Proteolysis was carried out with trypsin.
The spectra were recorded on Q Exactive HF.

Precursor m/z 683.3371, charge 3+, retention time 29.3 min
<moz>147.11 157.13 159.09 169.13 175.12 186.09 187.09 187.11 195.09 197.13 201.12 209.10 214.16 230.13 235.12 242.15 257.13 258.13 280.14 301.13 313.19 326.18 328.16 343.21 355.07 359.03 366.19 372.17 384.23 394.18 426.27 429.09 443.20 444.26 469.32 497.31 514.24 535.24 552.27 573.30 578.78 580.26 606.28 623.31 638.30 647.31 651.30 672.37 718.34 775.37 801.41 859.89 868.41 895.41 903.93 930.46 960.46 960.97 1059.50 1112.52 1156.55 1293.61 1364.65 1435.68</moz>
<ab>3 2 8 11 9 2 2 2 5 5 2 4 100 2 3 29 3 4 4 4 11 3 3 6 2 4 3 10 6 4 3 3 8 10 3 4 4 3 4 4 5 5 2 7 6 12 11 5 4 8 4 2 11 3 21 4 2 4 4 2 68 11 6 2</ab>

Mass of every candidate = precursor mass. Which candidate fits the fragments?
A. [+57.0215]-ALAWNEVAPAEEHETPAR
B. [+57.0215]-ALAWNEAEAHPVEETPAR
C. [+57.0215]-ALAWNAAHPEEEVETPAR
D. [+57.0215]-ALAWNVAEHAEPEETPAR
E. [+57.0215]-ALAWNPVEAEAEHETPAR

C fits best. Number of matched b and y ions: 12 for A, 13 for B, 21 for C, 12 for D and 12 for E.

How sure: probable
Peak identities: Imm-W = 159.09, y1 = 175.12, internal-NA = 186.09, internal-AH = 209.10, a2 = 214.16, internal-HP = 235.12, b2 = 242.15, internal-NAA = 257.13, internal-AW = 258.13, internal-AAH = 280.14, internal-WN = 301.13, b3 = 313.19, y3-NH3 = 326.18, y3 = 343.21, internal-AWN = 372.17, internal-NAAH = 394.18, internal-AWNA = 443.20, y4 = 444.26, y5 = 573.30, y10²⁺ = 578.78, y11-H2O²⁺ = 638.30, y11²⁺ = 647.31, y6 = 672.37, y13²⁺ = 718.34, y14²⁺ = 775.37, y7 = 801.41, y15-NH3²⁺ = 859.89, y15²⁺ = 868.41, y16-NH3²⁺ = 895.41, y16²⁺ = 903.93, y8 = 930.46, y17²⁺ = 960.46, y9 = 1059.50, y10 = 1156.55, y11 = 1293.61, y12 = 1364.65, y13 = 1435.68